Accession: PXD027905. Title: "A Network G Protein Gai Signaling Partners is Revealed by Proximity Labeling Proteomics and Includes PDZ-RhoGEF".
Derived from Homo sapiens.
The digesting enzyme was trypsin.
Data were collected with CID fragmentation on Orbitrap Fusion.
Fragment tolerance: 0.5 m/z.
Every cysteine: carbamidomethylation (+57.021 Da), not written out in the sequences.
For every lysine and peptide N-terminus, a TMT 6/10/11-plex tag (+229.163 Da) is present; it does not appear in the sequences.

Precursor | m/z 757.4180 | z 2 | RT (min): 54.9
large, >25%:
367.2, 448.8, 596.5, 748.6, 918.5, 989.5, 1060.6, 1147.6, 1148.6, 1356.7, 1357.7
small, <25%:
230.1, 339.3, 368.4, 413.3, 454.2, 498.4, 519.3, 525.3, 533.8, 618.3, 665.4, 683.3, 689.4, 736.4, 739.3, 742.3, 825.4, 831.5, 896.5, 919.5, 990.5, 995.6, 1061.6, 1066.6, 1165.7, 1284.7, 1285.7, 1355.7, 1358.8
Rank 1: HSAASAAAVAVSSR
Assignment confidence: 99%
Molecular formula: C60[13C]4H109N20[15N]O21
Theoretical neutral mass: 1512.8211 Da
Precursor error: +0.2 ppm
Protein's organism: Homo sapiens
Precursor neutral mass: 1512.821 Da
Peaks accounted for: a1+ at 339.3, b1+ at 367.2, b1+ isotope at 368.4, b7++ at 413.3, b8++ at 448.8, b2+ at 454.2, b9++ at 498.4, y5+ at 519.3, b3+ at 525.3, b10++ at 533.8, b4+ at 596.5, y6+ at 618.3, b5-H2O+ at 665.4, b5+ at 683.3, y7+ at 689.4, b6-H2O+ at 736.4, y8-H2O+ at 742.3, prec-H2O++ at 748.6, b7+ at 825.4, y9+ at 831.5, b8+ at 896.5, y10+ at 918.5, y10+ isotope at 919.5, y11+ at 989.5, y11+ isotope at 990.5, b9+ at 995.6, y12+ at 1060.6, y12+ isotope at 1061.6, b10+ at 1066.6, y13+ at 1147.6, y13+ isotope at 1148.6, b11+ at 1165.7